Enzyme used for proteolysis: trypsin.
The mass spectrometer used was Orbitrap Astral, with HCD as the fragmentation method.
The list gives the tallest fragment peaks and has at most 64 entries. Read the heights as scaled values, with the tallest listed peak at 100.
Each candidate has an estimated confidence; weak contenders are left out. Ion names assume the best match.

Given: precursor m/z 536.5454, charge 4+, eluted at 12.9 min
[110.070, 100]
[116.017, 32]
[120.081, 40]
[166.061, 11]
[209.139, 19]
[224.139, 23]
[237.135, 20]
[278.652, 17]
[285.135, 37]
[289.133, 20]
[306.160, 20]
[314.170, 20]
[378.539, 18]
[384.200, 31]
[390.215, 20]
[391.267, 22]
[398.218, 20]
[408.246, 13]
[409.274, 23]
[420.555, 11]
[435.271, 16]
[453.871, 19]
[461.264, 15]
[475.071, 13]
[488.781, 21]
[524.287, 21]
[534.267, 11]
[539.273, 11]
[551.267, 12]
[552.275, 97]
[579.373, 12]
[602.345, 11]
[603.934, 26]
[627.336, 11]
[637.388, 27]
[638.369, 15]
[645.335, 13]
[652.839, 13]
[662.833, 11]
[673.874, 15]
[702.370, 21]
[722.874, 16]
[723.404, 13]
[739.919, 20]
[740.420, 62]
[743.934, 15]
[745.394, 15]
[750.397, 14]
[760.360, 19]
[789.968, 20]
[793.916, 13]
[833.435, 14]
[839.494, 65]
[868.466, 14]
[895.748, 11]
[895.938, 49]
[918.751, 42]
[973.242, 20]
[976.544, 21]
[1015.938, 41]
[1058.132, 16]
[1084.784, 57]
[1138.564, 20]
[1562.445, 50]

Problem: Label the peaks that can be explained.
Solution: y2+ +MR 306.16, y4++ +LH 278.65, y5+ +A 627.34, y5++ 314.17, y6+ +L 740.42, y7+ +V 839.49, y8+ +H 976.54, y8++ 488.78, y12++ 739.92, b2+ +(tmtpro)-SC(cam) 552.28, b8++ 652.84, b9++ +V 702.37, y2-NH3+ 289.13, y4-NH3+ 539.27, y6-NH3+ 723.40, b2-H2O+ 534.27, b10-NH3++ 750.40, a2+ 524.29, int(FHV) 384.20, int(LFH) 398.22, int(LALH) 435.27, imm. H 110.07, imm. F 120.08

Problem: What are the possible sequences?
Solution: (tmtpro)-SC(cam)LNQLFHVLALHMR (very strong, 99%)

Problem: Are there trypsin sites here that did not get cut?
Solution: Missed sites: 0.

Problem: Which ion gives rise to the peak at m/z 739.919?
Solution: The ion at m/z 739.919 is y12++, corresponding to the last 12 residues (NQLFHVLALHMR), charge 2+.